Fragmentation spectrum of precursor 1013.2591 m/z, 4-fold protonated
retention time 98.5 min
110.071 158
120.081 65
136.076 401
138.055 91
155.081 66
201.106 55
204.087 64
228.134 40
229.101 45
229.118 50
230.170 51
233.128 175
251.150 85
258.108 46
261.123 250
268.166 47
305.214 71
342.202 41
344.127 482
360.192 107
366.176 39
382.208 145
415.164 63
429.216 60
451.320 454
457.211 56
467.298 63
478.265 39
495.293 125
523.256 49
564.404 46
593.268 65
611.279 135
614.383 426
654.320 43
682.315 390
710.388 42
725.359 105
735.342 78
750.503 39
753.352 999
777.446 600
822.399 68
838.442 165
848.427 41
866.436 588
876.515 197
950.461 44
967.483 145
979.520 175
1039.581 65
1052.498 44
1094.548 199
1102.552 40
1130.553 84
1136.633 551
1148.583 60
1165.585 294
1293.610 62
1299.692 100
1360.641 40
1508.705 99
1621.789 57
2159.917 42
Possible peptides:
  HLDSSAAAIIDAPMDIPGLNLSQQEYYPYVYYK(tmtpro), probability 99%
Precursor error: -0.5 ppm
Explained intensity: 88%
Cleavages seen: 18 of 32
Fragment ions:
110.071 158 (Imm-H)
120.081 65 (n/a)
136.076 401 (Imm-Y)
138.055 91 (n/a)
155.081 66 (internal PG)
201.106 55 (internal PM-28)
204.087 64 (n/a)
228.134 40 (internal LN)
229.101 45 (internal PM)
229.118 50 (internal LD)
230.170 51 (n/a)
233.128 175 (internal YP-28)
251.150 85 (b2)
258.108 46 (internal QE)
261.123 250 (internal YP)
268.166 47 (internal IPG)
305.214 71 (tag ion)
342.202 41 (internal IID)
344.127 482 (internal PMD)
360.192 107 (internal PYV)
366.176 39 (b3)
382.208 145 (internal PGLN)
415.164 63 (internal DAPM)
429.216 60 (n/a)
451.320 454 (y1)
457.211 56 (internal PMDI)
467.298 63 (n/a)
478.265 39 (n/a)
495.293 125 (internal PGLNL)
523.256 49 (internal YPYV)
564.404 46 (n/a)
593.268 65 (b6-18)
611.279 135 (b6)
614.383 426 (y2)
654.320 43 (a7)
682.315 390 (b7)
710.388 42 (n/a)
725.359 105 (a8)
735.342 78 (b8-18)
750.503 39 (n/a)
753.352 999 (b8)
777.446 600 (y3)
822.399 68 (n/a)
838.442 165 (a9)
848.427 41 (b9-18)
866.436 588 (b9)
876.515 197 (y4)
950.461 44 (n/a)
967.483 145 (n/a)
979.520 175 (b10)
1039.581 65 (y5)
1052.498 44 (n/a)
1094.548 199 (b11)
1102.552 40 (n/a)
1130.553 84 (n/a)
1136.633 551 (y6)
1148.583 60 (n/a)
1165.585 294 (b12)
1293.610 62 (n/a)
1299.692 100 (y7)
1360.641 40 (n/a)
1508.705 99 (b15)
1621.789 57 (b16)
2159.917 42 (n/a)

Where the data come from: The sample material stems from Rattus norvegicus. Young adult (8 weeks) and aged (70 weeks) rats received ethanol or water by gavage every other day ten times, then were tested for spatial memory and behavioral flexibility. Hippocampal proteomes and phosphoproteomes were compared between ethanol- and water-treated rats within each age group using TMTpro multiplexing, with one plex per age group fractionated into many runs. Conditions of this sample: material: hippocampus; time: young adult (8 weeks old at start); tmt mix: ethanol gavage and water gavage rats; fraction: 23. Proteins were digested with trypsin. Acquired on Q Exactive HF.